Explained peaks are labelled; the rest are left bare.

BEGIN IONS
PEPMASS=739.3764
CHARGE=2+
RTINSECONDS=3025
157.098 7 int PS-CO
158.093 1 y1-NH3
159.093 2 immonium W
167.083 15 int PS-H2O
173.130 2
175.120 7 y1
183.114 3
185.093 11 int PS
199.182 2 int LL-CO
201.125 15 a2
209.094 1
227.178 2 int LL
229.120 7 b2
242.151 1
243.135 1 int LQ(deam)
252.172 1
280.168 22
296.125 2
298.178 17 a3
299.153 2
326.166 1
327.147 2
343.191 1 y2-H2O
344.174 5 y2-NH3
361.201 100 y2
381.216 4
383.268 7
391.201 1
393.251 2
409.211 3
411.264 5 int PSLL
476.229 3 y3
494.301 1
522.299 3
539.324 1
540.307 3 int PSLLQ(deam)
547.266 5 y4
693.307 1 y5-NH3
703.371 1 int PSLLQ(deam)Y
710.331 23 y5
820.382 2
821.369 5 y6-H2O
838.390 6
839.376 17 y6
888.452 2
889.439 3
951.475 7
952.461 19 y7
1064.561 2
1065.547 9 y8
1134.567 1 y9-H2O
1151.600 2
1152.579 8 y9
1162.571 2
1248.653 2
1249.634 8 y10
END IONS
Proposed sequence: VEPSLLQ(deam)YADWR (prob. 0.99)
Monoisotopic mass: 1476.7249 Da
Precursor mass error: +9.0 ppm
Share of listed intensity explained: 78%
Taxon: Homo sapiens
Measured neutral mass: 1476.738 Da
Stretches of unproven order: V1-E2

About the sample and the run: The origin of the sample is Homo sapiens. Protein cleavage by trypsin. The fragmentation method was HCD.